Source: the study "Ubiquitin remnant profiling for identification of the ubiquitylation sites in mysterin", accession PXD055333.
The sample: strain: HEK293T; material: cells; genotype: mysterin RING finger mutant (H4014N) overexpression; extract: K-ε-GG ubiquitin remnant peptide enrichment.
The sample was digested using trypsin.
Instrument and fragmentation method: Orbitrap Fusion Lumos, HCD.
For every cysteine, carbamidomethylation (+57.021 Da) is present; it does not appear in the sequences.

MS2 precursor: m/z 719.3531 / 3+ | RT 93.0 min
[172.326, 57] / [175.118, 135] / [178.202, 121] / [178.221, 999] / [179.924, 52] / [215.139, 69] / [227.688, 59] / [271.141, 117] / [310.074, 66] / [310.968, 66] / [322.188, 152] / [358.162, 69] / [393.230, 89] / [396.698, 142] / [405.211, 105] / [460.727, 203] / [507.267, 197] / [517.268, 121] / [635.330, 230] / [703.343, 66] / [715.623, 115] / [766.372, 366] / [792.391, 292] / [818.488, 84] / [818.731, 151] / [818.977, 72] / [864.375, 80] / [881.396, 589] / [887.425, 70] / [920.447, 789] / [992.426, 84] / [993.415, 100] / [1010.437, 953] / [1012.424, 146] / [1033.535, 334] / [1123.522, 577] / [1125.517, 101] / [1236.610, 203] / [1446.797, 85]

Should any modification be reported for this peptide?
Yes. To report: a diglycine remnant of ubiquitin on K2.

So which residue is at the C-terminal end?
Arginine, i.e. R.

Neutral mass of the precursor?
2155.037 Da, which is the difference m/z − 1.00728 multiplied by 3.

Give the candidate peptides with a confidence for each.
IK[+114.0429]SDYAQLLEDMQNAFR
Estimated confidence: firm
Alternatives: none

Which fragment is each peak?
1010.44: y8, 920.45: b7, 881.40: y7, 1123.52: y9, 766.37: y6, 1033.54: b8, 792.39: b6, 635.33: y5, 460.73: b7²⁺, 1236.61: y10, 507.27: y4, 322.19: y2, 396.70: b6²⁺, 175.12: y1, 517.27: b8²⁺, 993.42: y8-NH3, 393.23: y3, 992.43: y8-H2O, 864.38: y7-NH3, 358.16: int. LED, 703.34: b5-H2O

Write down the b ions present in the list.
b6, b7 and b8.

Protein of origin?
V-type proton ATPase catalytic subunit A (ATP6V1A, P38606), residues 597 to 613.

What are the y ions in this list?
y1, y2, y3, y4, y5, y6, y7, y8, y9 and y10.